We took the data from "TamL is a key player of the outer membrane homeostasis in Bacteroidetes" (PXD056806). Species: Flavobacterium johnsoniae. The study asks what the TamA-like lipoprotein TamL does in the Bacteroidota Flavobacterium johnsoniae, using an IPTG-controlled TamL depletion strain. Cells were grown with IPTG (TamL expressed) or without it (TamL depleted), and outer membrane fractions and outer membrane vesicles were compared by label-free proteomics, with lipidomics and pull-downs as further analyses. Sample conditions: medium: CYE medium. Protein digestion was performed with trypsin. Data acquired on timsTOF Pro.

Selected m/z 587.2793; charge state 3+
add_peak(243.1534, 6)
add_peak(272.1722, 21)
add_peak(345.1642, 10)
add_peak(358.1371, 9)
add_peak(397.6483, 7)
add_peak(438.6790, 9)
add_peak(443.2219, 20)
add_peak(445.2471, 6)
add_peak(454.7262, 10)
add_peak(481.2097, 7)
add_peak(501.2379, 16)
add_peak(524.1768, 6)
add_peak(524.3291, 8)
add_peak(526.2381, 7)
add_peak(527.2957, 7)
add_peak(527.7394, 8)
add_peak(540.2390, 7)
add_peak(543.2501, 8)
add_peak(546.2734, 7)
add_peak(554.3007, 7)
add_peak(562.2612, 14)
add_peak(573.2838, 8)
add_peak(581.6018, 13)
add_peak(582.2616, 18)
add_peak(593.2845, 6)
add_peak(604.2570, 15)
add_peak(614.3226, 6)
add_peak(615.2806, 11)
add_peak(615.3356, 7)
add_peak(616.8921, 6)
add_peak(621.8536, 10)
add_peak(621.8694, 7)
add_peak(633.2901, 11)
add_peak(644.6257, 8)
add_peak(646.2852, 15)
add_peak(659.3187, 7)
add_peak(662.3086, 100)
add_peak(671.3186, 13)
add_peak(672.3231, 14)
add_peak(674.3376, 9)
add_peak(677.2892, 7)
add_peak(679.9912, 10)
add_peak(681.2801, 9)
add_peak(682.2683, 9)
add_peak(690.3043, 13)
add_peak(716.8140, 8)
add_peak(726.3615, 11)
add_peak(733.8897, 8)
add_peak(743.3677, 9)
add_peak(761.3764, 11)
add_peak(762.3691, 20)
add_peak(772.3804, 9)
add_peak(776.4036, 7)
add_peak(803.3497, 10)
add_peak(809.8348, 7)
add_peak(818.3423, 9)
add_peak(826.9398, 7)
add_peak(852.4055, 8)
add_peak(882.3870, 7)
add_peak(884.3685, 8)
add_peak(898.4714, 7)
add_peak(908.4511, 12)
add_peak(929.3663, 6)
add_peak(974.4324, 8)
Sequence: NNPYSIYFVTDQNGK - 60%
Peak annotations: internal-DQN = 358.1371, y8^2 = 454.7262, y9-NH3^2 = 527.7394, y5-H2O = 543.2501, parent-NH3^3 = 581.6018, y6 = 662.3086, b6-H2O = 671.3186, y7-H2O = 743.3677, y7 = 761.3764, y8 = 908.4511